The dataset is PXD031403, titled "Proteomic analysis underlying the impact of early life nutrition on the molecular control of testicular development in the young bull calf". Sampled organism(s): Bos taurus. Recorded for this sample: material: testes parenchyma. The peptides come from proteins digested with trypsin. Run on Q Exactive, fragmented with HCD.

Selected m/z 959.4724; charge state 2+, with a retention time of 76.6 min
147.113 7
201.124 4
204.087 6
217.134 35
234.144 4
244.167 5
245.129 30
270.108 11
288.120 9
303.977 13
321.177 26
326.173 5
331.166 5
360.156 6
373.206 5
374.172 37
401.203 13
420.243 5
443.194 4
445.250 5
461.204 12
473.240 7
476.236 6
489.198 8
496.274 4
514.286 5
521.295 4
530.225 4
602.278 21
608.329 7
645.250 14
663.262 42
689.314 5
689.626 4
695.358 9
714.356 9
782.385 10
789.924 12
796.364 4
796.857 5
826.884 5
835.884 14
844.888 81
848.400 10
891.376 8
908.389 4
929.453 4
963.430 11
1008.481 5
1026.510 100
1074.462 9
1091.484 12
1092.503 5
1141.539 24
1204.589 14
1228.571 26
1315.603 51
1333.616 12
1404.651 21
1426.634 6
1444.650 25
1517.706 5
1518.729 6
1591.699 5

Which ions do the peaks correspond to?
[(147.113, "y1"), (476.236, "y4"), (848.400, "y8"), (963.430, "y9"), (1091.484, "y10"), (1204.589, "y11"), (1333.616, "y12"), (1404.651, "y13"), (288.120, "b3"), (401.203, "b4"), (514.286, "b5"), (1074.462, "y10-NH3"), (1315.603, "y12-H2O"), (270.108, "b3-H2O"), (496.274, "b5-H2O"), (373.206, "a4")]

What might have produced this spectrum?
ASEILAELQDGSEVAEEK
ID confidence: very strong
Likely interfering peptide: LDPFESSDPFSSSTVSSK (2+, m/z 958.94): y2 234.144, y3 321.177, b3 326.173, y4 420.243, b4 473.240, y5 521.295, y6 608.329, b6 689.314, y7 695.358, y8 782.385, b8 891.376, y9 929.453, y10 1026.510, y11 1141.539, y12 1228.571, y14 1444.650